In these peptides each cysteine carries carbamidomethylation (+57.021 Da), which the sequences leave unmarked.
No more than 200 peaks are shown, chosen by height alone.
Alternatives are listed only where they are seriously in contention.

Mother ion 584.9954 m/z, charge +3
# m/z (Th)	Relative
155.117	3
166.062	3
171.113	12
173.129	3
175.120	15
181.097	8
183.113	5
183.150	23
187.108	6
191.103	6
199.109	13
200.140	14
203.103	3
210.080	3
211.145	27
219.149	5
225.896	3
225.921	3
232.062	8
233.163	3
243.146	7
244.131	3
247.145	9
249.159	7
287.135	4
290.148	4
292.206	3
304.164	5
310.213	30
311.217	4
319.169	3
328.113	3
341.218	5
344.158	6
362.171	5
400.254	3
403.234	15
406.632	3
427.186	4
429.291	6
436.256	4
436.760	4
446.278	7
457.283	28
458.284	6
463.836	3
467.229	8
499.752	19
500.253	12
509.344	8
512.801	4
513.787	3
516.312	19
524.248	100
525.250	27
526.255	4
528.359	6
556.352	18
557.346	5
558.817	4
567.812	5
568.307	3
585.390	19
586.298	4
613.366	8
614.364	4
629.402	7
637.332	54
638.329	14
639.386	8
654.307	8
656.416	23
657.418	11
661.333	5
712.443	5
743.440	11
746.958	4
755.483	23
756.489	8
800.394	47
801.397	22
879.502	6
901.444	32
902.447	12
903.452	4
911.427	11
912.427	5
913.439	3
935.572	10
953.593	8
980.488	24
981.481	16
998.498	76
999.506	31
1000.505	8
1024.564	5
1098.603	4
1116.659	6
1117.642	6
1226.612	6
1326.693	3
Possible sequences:
  AKPIVFVPTYIGYER, 0.99
Modifications: none | Calculated mass: 1751.9610 Da | Precursor mass error: +1.9 ppm | Matched intensity: 72% | Bonds covered: 11 of 14 | Precursor neutral mass: 1751.964 Da | Stretches of unproven order: A1-K2, P3-V5
Labelled peaks: y4 (524.248) | y8 (998.498) | y5 (637.332) | y6 (800.394) | y7 (901.444) | y8 isotope (999.506) | internal-PIV (310.213) | internal-PIVF (457.283) | y4 isotope (525.250) | internal-PI (211.145) | y8-H2O (980.488) | b7 (755.483) | internal-PI-CO (183.150) | b6 (656.416) | y6 isotope (801.397) | y8²⁺ (499.752) | internal-PIVFV (556.352) | y1 (175.120) | b2 (200.140) | internal-PT (199.109) | internal-IG (171.113) | y8²⁺ isotope (500.253) | y7 isotope (902.447) | b6 isotope (657.418) | b9-H2O (935.572) | internal-VF (247.145) | b9 (953.593) | y8 2nd isotope (1000.505) | internal-PT-H2O (181.097) | b5 (509.344) | b7 isotope (756.489) | y3 (467.229) | b6-NH3 (639.386) | y10-H2O (1226.612) | internal-PIVF isotope (458.284) | b10 (1116.659) | b2-NH3 (183.113) | internal-PTY (362.171) | internal-VF-CO (219.149) | y2 (304.164) | internal-PIV isotope (311.217) | y4 2nd isotope (526.255) | y2-NH3 (287.135) | y7 2nd isotope (903.452) | y11-NH3 (1326.693) | y5²⁺ (319.169)

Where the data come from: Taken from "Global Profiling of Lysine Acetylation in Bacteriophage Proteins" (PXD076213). Digestion of the proteins employed trypsin. Acquisition details: instrument Q Exactive HF, fragmentation HCD.